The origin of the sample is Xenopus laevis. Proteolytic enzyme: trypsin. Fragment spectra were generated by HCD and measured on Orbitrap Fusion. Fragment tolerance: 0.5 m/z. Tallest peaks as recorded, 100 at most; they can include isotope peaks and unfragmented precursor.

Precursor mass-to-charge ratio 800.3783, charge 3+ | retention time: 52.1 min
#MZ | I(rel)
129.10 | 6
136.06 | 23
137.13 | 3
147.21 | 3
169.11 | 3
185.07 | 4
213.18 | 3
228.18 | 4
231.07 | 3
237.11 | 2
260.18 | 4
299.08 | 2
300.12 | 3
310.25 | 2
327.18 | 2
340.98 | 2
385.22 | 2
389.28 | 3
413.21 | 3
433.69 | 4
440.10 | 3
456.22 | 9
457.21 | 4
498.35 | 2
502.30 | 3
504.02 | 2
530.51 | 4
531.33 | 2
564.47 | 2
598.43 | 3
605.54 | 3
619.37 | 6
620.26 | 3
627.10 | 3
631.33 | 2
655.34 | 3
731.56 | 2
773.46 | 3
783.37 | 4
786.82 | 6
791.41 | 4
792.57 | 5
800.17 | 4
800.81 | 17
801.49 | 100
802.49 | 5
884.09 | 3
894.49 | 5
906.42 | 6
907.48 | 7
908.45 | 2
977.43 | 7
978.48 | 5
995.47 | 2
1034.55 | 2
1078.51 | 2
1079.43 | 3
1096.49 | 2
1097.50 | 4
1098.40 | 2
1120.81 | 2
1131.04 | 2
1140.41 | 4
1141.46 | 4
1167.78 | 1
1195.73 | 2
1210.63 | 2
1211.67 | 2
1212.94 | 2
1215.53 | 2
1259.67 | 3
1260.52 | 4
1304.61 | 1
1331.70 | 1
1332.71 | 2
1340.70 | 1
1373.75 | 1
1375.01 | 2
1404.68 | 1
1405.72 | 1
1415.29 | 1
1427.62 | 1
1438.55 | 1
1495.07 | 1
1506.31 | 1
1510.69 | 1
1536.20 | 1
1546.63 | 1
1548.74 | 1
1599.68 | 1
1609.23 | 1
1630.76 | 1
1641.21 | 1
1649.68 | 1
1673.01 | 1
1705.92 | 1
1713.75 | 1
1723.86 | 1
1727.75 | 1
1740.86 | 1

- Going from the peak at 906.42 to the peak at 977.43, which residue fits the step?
  Peak-to-peak difference 71.01; matches alanine (A), residue mass 71.04.

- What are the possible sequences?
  {"IARDM[Oxidation]QYTTYYADGDYPVIK": "99%"}

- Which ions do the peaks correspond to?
  129.10: y1-H2O, 136.06: Imm-Y, 147.21: y1, 185.07: b2, 260.18: y2, 310.25: y5 2+, 456.22: b4 or y4, 498.35: b8 2+, 619.37: y5, 773.46: y7-H2O, 791.41: y7, 894.49: b7, 906.42: y8, 977.43: y9, 995.47: b8, 1078.51: b9-H2O, 1079.43: b9-NH3, 1096.49: b9, 1140.41: y10, 1259.67: b10, 1404.68: y12, 1405.72: b11-NH3

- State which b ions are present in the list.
  b2, b7, b8, b9 and b10.

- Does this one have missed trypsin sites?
  1, located after R3.

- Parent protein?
  Zona pellucida sperm-binding protein 4 (zp4.S, Q91673), residues 317 to 336; number of other genes with the same peptide: 2.

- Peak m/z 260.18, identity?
  It is y2 at m/z 260.18: the last 2 residues (IK), charge 1+.